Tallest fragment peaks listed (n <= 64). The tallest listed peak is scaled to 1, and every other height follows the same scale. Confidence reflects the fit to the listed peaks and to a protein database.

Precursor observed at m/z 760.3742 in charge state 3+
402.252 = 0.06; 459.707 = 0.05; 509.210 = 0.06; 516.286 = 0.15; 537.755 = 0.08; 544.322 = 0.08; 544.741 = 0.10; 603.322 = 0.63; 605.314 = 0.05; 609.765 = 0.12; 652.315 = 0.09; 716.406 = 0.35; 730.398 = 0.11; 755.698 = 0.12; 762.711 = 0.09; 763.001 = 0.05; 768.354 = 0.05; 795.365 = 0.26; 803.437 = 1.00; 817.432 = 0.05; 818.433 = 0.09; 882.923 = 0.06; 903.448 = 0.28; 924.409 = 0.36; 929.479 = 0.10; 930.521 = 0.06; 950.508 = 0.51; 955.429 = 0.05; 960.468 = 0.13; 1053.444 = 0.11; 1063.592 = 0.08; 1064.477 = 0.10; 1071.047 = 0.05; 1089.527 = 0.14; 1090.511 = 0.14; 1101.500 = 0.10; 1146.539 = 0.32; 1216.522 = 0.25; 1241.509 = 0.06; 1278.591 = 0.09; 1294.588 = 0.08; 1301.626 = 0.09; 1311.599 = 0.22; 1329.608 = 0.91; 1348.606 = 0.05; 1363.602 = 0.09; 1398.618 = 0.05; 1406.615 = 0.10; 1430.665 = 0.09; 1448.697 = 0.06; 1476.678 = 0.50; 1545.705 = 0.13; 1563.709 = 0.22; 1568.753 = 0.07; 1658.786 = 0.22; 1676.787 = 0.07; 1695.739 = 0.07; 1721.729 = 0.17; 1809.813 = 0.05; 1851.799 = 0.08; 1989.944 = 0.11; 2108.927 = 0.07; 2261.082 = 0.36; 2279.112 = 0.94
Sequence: AGHQDKDTTFDLFSISNINR, 90%
PTMs: none
Calculated mass: 2278.0978 Da
Bonds covered: 8 of 19
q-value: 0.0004
Organism: Homo sapiens
Precursor neutral mass: 2278.101 Da
Cleavage: one end was not made by the enzyme
Stretches of unproven order: A1-D5, K6-F10, N17-R20
Peaks accounted for: 509.210 -> b5, 516.286 -> y4, 603.322 -> y5, 716.406 -> y6, 803.437 -> y7, 950.508 -> y8, 1063.592 -> y9, 1101.500 -> b10, 1216.522 -> b11, 1311.599 -> b12-H2O, 1329.608 -> b12, 1476.678 -> b13, 1545.705 -> b14-H2O, 1563.709 -> b14, 1658.786 -> b15-H2O, 1676.787 -> b15, 2279.112 -> prec

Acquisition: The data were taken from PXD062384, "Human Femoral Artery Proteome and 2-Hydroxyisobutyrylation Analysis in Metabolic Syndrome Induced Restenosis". Sample: Homo sapiens. Proteins were digested with trypsin. Source instrument: timsTOF Pro. Where isotope peaks gave a fragment's charge, it was converted to its singly charged m/z.